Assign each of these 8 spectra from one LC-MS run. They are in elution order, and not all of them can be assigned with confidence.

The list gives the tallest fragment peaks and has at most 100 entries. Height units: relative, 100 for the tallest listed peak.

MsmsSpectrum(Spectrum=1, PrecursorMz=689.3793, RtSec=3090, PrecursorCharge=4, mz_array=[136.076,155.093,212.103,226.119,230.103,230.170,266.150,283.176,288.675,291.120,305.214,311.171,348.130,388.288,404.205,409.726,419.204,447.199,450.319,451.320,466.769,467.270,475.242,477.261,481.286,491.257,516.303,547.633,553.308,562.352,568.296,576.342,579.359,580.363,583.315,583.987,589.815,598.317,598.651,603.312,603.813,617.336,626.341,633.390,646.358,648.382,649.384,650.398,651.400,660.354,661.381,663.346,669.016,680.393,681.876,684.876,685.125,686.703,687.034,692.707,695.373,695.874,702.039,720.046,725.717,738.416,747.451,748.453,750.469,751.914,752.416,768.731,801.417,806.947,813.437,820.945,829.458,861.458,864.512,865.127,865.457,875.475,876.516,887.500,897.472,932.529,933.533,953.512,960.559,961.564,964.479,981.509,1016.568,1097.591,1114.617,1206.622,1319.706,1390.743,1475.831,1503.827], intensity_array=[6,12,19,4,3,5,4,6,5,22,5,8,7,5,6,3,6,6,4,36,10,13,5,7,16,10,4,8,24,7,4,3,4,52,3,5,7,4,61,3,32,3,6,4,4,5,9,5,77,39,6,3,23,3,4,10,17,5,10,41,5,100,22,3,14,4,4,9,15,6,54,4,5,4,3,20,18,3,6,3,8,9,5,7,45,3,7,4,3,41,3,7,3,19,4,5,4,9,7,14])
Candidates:
  (tmtpro)-RDQNYPGAIAIHH(ox)PNVAEK(tmtpro) (90%)
Bonds covered: 15 of 18
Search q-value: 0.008
Source protein: Protease 1 (P15636)
Fragment annotation: 451.320 [y1] | 580.363 [y2] | 651.400 [y3] | 750.469 [y4] | 864.512 [y5] | 961.564 [y6] | 481.286 [y6^2] | 1114.617 [y7] | 626.341 [y8^2] | 887.500 [y14^2] | 646.358 [y15^3] | 576.342 [b2] | 288.675 [b2^2] | 409.726 [b4^2] | 981.509 [b5] | 491.257 [b5^2] | 568.296 [b7^2] | 1206.622 [b8] | 603.813 [b8^2] | 1319.706 [b9] | 660.354 [b9^2] | 1390.743 [b10] | 695.874 [b10^2] | 1503.827 [b11] | 752.416 [b11^2] | 820.945 [b12^2] | 547.633 [b12^3] | 897.472 [b13^2] | 598.651 [b13^3] | 669.016 [b15^3] | 702.039 [b16^3] | 725.717 [b17^3] | 768.731 [b18^3] | 562.352 [y2-H2O] | 633.390 [y3-H2O] | 1097.591 [y7-NH3] | 617.336 [y8-H2O^2] | 801.417 [b4-NH3] | 964.479 [b5-NH3] | 953.512 [a5] | 1475.831 [a11] | 684.876 [prec-H2O^4] | 685.125 [prec-NH3^4] | 212.103 [PN internal] | 226.119 [PGA internal] | 291.120 [HH(ox) internal] | 311.171 [PNV internal] | 404.205 [IHH(ox) internal] | 475.242 [AIHH(ox) internal] | 136.076 [imm. Y] | 305.214 [tag ion]

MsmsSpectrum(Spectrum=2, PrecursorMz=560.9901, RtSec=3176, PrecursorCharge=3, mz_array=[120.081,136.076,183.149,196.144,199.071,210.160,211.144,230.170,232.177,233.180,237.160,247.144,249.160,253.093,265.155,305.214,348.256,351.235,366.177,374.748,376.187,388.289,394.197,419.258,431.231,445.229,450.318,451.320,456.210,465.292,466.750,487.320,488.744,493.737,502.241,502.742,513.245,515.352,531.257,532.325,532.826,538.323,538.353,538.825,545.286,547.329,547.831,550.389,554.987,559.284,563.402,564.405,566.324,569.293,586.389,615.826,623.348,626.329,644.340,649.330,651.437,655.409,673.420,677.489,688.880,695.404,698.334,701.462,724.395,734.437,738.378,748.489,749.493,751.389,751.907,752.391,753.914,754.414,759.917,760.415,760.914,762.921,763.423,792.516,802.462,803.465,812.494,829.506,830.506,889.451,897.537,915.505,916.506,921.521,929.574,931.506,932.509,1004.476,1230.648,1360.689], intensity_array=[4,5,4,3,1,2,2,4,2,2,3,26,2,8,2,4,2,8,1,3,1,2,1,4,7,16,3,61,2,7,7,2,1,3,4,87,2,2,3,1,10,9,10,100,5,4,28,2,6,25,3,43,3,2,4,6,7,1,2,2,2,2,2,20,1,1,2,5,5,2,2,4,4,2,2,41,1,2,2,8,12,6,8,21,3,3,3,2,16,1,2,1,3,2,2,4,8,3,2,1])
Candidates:
  (tmtpro)-NFGEHDLLK(tmtpro) (99%)
Bonds covered: 8 of 8
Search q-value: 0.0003
Source protein: Intermembrane lipid transfer protein VPS13C (Vps13c, Q8BX70)
Fragment annotation: 451.320 [y1] | 564.405 [y2] | 677.489 [y3] | 792.516 [y4] | 929.574 [y5] | 465.292 [y5^2] | 419.258 [b1] | 566.324 [b2] | 623.348 [b3] | 752.391 [b4] | 889.451 [b5] | 445.229 [b5^2] | 1004.476 [b6] | 502.742 [b6^2] | 559.284 [b7^2] | 1230.648 [b8] | 615.826 [b8^2] | 493.737 [b6-H2O^2] | 724.395 [a4] | 554.987 [prec-H2O^3] | 253.093 [HD internal] | 366.177 [HDL internal] | 120.081 [imm. F] | 305.214 [tag ion]

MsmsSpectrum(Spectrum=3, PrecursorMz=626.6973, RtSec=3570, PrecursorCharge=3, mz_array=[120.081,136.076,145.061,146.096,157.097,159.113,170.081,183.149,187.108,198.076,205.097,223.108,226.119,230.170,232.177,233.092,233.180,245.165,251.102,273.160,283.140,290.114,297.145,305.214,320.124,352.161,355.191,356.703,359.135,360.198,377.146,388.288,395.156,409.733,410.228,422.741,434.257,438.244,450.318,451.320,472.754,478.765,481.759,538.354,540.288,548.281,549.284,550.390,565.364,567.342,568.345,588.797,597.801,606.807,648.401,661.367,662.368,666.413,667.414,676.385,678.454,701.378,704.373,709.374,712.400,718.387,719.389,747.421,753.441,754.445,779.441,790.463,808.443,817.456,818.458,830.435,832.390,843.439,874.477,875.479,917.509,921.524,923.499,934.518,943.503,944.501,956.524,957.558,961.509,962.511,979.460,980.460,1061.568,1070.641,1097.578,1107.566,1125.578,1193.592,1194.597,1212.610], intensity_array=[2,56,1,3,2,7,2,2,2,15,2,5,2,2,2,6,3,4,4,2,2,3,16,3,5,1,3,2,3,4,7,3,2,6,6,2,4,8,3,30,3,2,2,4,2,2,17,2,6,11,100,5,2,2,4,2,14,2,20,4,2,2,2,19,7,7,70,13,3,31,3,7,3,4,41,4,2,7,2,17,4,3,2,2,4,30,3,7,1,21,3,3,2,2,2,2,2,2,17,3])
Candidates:
  (tmtpro)-ELEAPILVPHTAQR (55%)
Fragment annotation: 709.374 [y6] | 355.191 [y6^2] | 808.443 [y7] | 921.524 [y8] | 434.257 [b1] | 676.385 [b3] | 747.421 [b4] | 957.558 [b6] | 1070.641 [b7] | 305.214 [tag ion]

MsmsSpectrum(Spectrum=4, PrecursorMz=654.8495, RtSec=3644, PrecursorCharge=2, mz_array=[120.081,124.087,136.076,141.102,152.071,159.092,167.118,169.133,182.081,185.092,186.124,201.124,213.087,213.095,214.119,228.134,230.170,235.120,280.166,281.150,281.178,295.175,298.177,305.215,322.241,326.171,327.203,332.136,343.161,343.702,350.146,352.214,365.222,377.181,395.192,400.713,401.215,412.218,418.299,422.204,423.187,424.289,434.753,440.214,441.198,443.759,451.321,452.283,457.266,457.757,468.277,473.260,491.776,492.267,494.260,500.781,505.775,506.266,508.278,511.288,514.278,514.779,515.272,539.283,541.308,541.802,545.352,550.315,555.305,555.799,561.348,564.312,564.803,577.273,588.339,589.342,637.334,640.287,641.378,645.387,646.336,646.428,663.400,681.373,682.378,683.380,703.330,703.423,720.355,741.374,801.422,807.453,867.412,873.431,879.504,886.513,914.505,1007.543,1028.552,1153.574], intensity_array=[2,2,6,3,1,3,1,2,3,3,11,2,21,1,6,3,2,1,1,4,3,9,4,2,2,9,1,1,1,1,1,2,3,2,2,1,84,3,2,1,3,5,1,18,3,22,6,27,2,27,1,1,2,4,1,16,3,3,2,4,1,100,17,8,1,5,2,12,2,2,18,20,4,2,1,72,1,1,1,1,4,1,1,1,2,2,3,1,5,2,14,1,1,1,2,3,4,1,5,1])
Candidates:
  (tmtpro)-FHPDINVY (98%)
Bonds covered: 6 of 7
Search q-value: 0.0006
Source protein: Versican core protein (Vcan, Q62059)
Fragment annotation: 182.081 [y1] | 281.150 [y2] | 395.192 [y3] | 508.278 [y4] | 720.355 [y6] | 452.283 [b1] | 589.342 [b2] | 801.422 [b4] | 401.215 [b4^2] | 914.505 [b5] | 457.757 [b5^2] | 1028.552 [b6] | 514.779 [b6^2] | 564.312 [b7^2] | 377.181 [y3-H2O] | 703.330 [y6-NH3] | 505.775 [b6-H2O^2] | 506.266 [b6-NH3^2] | 555.305 [b7-H2O^2] | 555.799 [b7-NH3^2] | 424.289 [a1] | 561.348 [a2] | 886.513 [a5] | 646.336 [prec-NH3^2] | 185.092 [PD-CO internal] | 186.124 [NV-CO internal] | 213.087 [PD internal] | 214.119 [NV internal] | 228.134 [IN internal] | 235.120 [HP internal] | 326.171 [PDI internal] | 327.203 [INV internal] | 343.161 [DIN internal] | 350.146 [HPD internal] | 440.214 [PDIN internal] | 539.283 [PDINV internal] | 120.081 [imm. F] | 136.076 [imm. Y] | 305.215 [tag ion]

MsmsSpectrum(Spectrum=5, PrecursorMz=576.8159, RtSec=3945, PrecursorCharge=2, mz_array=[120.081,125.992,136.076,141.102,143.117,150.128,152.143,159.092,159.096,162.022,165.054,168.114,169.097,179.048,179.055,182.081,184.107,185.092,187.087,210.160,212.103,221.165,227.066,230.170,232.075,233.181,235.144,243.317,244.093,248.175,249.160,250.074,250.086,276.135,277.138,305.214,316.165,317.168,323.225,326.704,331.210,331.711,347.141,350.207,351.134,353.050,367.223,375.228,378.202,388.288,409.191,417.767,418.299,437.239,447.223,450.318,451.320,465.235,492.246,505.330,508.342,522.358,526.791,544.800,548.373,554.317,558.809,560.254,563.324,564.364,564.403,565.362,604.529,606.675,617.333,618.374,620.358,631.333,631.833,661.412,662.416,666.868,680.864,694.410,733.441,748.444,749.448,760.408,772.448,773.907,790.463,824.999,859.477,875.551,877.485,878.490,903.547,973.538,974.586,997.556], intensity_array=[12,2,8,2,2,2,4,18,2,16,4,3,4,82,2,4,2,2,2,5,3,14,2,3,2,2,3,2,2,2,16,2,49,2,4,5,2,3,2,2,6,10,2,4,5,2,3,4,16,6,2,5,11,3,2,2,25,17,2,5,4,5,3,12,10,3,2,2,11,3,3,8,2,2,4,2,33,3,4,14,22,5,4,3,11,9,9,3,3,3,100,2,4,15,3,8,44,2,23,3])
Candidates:
  (tmtpro)-ISDLGLAC(cam) (99%)
Bonds covered: 7 of 7
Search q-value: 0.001
Fragment annotation: 179.048 [y1] | 250.086 [y2] | 418.299 [b1] | 505.330 [b2] | 620.358 [b3] | 733.441 [b4] | 790.463 [b5] | 903.547 [b6] | 974.586 [b7] | 232.075 [y2-H2O] | 772.448 [b5-H2O] | 875.551 [a6] | 305.214 [tag ion]

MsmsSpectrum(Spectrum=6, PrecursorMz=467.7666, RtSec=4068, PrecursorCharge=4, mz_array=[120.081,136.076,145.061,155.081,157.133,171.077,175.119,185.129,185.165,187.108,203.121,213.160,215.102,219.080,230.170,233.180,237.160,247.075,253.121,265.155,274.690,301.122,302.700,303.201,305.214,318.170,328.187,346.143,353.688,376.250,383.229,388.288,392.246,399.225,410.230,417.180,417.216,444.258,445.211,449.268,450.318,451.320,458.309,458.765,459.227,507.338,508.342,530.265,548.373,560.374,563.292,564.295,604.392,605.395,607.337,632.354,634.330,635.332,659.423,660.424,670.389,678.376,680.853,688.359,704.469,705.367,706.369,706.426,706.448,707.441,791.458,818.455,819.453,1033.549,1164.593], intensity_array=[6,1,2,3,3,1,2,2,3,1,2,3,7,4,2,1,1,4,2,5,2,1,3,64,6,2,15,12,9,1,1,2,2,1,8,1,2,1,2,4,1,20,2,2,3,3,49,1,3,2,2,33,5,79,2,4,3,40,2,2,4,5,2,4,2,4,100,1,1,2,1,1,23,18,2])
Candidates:
  (tmtpro)-SGDAAIVDMVPGK(tmtpro) (99%)
Bonds covered: 11 of 12
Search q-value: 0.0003
Source protein: Elongation factor 1-alpha 1 (Eef1a1, P10126)
Fragment annotation: 451.320 [y1] | 508.342 [y2] | 605.395 [y3] | 303.201 [y3^2] | 704.469 [y4] | 392.246 [b1] | 449.268 [b2] | 564.295 [b3] | 635.332 [b4] | 706.369 [b5] | 819.453 [b6] | 1033.549 [b8] | 1164.593 [b9] | 688.359 [b5-H2O] | 607.337 [a4] | 678.376 [a5] | 791.458 [a6] | 155.081 [PG internal] | 157.133 [AI-CO internal] | 185.129 [AI internal] | 185.165 [IV-CO internal] | 187.108 [VD-CO internal] | 213.160 [IV internal] | 215.102 [VD internal] | 219.080 [DM-CO internal] | 247.075 [DM internal] | 328.187 [IVD internal] | 346.143 [VDM internal] | 399.225 [AIVD internal] | 445.211 [VDMV internal] | 459.227 [IVDM internal] | 305.214 [tag ion]

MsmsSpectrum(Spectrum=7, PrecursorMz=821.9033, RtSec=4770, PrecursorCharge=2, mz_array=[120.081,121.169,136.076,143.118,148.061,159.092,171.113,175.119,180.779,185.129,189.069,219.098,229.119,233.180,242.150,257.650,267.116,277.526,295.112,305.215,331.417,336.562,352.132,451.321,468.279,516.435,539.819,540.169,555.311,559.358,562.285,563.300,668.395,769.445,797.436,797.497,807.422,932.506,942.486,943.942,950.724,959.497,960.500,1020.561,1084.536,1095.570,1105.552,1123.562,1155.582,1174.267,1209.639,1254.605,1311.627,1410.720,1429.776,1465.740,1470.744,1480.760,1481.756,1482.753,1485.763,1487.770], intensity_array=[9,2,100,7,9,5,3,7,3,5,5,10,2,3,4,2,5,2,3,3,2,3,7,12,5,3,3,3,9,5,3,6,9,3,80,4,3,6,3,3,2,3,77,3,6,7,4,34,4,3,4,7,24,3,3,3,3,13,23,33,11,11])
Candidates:
  (tmtpro)-YSLEYYMGLAE (99%)
Bonds covered: 10 of 10
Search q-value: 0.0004
Fragment annotation: 148.061 [y1] | 219.098 [y2] | 468.279 [b1] | 555.311 [b2] | 668.395 [b3] | 797.436 [b4] | 960.500 [b5] | 1123.562 [b6] | 1254.605 [b7] | 1311.627 [b8] | 942.486 [b5-H2O] | 1105.552 [b6-H2O] | 769.445 [a4] | 932.506 [a5] | 1095.570 [a6] | 143.118 [GL-CO internal] | 171.113 [GL internal] | 185.129 [LA internal] | 189.069 [MG internal] | 242.150 [GLA internal] | 267.116 [YM-CO internal] | 295.112 [YM internal] | 352.132 [YMG internal] | 136.076 [imm. Y] | 305.215 [tag ion]

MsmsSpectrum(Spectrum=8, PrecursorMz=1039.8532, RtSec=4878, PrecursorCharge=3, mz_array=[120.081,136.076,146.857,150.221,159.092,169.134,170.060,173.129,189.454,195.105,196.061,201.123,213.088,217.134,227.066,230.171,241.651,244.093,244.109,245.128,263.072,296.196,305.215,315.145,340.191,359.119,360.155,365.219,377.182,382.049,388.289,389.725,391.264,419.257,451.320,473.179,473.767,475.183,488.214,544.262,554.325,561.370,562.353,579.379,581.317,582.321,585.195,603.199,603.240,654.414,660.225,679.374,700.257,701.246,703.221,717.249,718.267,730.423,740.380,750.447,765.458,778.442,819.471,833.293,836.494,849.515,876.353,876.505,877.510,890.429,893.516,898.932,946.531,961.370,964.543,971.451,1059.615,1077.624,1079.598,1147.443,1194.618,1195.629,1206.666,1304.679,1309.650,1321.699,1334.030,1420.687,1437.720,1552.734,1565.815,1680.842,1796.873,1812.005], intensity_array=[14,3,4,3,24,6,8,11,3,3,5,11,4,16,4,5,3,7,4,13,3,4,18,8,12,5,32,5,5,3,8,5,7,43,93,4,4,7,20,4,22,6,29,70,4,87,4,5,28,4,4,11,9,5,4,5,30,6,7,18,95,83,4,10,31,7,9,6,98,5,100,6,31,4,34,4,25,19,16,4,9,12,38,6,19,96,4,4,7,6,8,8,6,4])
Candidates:
  (tmtpro)-NYPVVSIEDPFDQDDWGAWQK(tmtpro) (99%)
Bonds covered: 19 of 20
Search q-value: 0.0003
Source protein: Alpha-enolase (Eno1, P17182)
Fragment annotation: 451.320 [y1] | 579.379 [y2] | 765.458 [y3] | 836.494 [y4] | 893.516 [y5] | 1079.598 [y6] | 1194.618 [y7] | 1309.650 [y8] | 1437.720 [y9] | 1552.734 [y10] | 898.932 [y12^2] | 419.257 [b1] | 582.321 [b2] | 679.374 [b3] | 778.442 [b4] | 877.510 [b5] | 964.543 [b6] | 1077.624 [b7] | 1206.666 [b8] | 1321.699 [b9] | 1565.815 [b11] | 1680.842 [b12] | 561.370 [y2-H2O] | 562.353 [y2-NH3] | 819.471 [y4-NH3] | 1420.687 [y9-NH3] | 946.531 [b6-H2O] | 1059.615 [b7-H2O] | 1304.679 [b9-NH3] | 391.264 [a1] | 554.325 [a2] | 750.447 [a4] | 849.515 [a5] | 173.129 [SI-CO internal] | 201.123 [SI internal] | 213.088 [DP internal] | 217.134 [PF-CO internal] | 244.093 [DQ internal] | 244.109 [WG internal] | 245.128 [PF internal] | 296.196 [PVV internal] | 315.145 [WQ internal] | 359.119 [DQD internal] | 360.155 [DPF internal] | 475.183 [DPFD internal] | 488.214 [PFDQ internal] | 603.240 [PFDQD internal] | 718.267 [PFDQDD internal] | 120.081 [imm. F] | 136.076 [imm. Y] | 159.092 [imm. W] | 305.215 [tag ion] | 1195.629 [y7 iso1]

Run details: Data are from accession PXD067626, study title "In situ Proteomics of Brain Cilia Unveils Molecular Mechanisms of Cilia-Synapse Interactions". The biological material was derived from Mus musculus. The sample: extract: streptavidin-enriched biotinylated proteins; fraction: fraction 5. The proteins were cleaved with trypsin. For these spectra the fragmentation method was HCD.